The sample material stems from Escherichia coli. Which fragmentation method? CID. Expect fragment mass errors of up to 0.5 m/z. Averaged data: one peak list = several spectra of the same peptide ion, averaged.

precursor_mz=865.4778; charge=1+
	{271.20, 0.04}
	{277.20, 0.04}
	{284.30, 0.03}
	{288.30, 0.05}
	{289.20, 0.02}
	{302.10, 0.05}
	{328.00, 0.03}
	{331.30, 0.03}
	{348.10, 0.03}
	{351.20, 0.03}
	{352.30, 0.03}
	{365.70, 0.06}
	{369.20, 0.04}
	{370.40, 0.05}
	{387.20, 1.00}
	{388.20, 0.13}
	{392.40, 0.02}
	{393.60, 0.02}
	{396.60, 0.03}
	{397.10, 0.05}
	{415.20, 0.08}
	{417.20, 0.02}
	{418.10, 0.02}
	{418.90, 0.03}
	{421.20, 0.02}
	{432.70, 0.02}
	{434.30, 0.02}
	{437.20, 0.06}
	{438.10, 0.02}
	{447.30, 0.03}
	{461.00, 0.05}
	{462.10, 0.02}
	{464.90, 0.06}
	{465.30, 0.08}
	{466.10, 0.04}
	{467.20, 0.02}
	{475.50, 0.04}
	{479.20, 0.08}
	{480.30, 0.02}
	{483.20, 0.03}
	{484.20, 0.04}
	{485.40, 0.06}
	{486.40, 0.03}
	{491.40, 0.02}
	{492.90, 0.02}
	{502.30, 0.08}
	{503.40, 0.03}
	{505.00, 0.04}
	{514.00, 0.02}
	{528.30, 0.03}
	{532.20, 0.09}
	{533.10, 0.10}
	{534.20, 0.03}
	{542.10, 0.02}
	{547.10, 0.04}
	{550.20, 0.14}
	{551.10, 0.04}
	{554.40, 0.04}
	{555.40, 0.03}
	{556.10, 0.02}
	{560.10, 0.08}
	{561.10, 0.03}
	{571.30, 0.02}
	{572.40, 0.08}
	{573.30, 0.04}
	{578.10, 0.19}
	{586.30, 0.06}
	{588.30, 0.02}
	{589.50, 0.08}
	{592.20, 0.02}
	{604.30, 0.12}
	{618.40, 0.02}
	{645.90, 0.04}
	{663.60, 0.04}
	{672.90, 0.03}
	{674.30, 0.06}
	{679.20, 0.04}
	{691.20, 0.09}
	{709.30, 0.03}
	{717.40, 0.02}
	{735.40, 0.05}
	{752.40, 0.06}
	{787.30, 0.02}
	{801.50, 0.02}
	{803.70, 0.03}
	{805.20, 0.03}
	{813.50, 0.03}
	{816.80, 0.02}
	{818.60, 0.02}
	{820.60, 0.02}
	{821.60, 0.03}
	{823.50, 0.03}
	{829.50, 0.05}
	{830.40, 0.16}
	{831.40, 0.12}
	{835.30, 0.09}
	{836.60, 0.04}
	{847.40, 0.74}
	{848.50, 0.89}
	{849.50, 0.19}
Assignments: y3 at 387.20, y3 13C at 388.20, y4 at 502.30, y4 13C at 503.40, a5 at 550.20, b5-H2O at 560.10, b5-H2O 13C at 561.10, b5 at 578.10, b6 at 691.20, p-H2O at 847.40, p-NH3 at 848.50
Call: IYSDVLR (very strong, 99%)
Chemical formula: C39H64N10O12
Calculated mass: 864.4705 Da
Explained intensity: 47%
Cleavages seen: 4 of 6